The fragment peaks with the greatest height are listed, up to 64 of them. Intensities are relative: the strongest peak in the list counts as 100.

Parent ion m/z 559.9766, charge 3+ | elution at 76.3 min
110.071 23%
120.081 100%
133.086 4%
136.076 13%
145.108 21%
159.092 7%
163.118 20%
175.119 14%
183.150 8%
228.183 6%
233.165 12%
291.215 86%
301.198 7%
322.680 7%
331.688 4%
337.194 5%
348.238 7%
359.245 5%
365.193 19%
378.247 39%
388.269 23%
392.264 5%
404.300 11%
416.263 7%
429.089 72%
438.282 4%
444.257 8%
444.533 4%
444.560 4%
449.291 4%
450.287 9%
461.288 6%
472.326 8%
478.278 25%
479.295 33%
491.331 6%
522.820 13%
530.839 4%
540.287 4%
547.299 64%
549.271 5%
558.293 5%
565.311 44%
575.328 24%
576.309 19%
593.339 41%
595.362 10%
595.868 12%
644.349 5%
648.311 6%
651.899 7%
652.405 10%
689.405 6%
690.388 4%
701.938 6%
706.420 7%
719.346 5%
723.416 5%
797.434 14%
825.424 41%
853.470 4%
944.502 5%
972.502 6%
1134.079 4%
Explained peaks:
120.08 F immonium
136.08 Y immonium
145.11 cleaved tag
291.22 y1+
337.19 a2+
365.19 b2+
378.25 y2+
450.29 a3+
461.29 y3-H2O+
478.28 b3+
479.30 y3+
547.30 b4-H2O+
565.31 b4+
575.33 y4-H2O+
576.31 y4-NH3+
593.34 y4+
644.35 b5-H2O+
689.41 y5-NH3+
706.42 y5+
797.43 a6+
825.42 b6+
944.50 a7+
972.50 b7+
Putative peptide: [iTRAQ4plex]-GYISPYFINTSK[iTRAQ4plex] (secure)
Molecular formula: C74[13C]6H120N16[15N]2O21
Calculated monoisotopic mass: 1676.9017 Da
Precursor error: +3.7 ppm
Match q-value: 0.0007
Protein: 60 kDa heat shock protein, mitochondrial (HSPD1, P10809)
Position in protein: 222-233
Organism: Homo sapiens
Order not fixed by the main ion series: G1-Y2, P5-Y6

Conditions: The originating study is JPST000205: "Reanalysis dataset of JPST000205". Organism: Homo sapiens. Recorded for this sample: strain: HCT116; material: cells; health: colorectal cancer; itraq mix: metastatic clone (116, 117) vs non-metastatic parent clone (114, 115). Proteolysis was carried out with trypsin. Spectra were acquired on LTQ Orbitrap Velos.